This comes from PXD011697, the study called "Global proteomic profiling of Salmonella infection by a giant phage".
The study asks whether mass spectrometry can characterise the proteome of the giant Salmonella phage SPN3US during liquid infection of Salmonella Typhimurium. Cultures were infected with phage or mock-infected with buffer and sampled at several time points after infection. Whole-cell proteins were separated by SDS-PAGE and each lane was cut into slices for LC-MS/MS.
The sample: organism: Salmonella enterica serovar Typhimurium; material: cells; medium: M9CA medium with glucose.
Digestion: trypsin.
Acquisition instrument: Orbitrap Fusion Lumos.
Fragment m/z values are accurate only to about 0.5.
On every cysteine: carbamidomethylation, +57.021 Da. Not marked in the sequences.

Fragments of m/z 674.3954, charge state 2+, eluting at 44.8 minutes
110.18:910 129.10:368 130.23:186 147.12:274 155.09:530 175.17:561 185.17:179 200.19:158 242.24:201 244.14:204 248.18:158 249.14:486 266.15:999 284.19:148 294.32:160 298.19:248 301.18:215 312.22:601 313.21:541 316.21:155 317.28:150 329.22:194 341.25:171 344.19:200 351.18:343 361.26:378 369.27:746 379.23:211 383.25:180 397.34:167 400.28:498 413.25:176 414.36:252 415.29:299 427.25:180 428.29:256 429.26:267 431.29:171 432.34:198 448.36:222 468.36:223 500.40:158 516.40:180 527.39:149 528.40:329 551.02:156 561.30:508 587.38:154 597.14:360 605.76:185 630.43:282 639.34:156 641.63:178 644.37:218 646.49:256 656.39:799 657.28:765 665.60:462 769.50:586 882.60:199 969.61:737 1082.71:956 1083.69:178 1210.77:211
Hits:
1. HQLSIGALKPGAR, 0.99
Monoisotopic mass: 1346.7783 Da
Intensity explained: 40%
Neutral mass: 1346.776 Da
Order taken from the database: G6-L8, P10-A12
Peak labels: 175.17 = y1, 248.18 = b2-18, 249.14 = b2-17, 266.15 = b2, 351.18 = a3, 361.26 = b3-18, 379.23 = b3, 383.25 = y4-17, 400.28 = y4, 448.36 = b4-18, 528.40 = y5, 561.30 = b5-18, 587.38 = b12^2, 665.60 = prec-18^2, 769.50 = y8, 882.60 = y9, 969.61 = y10, 1082.71 = y11, 1083.69 = y11 iso1, 1210.77 = y12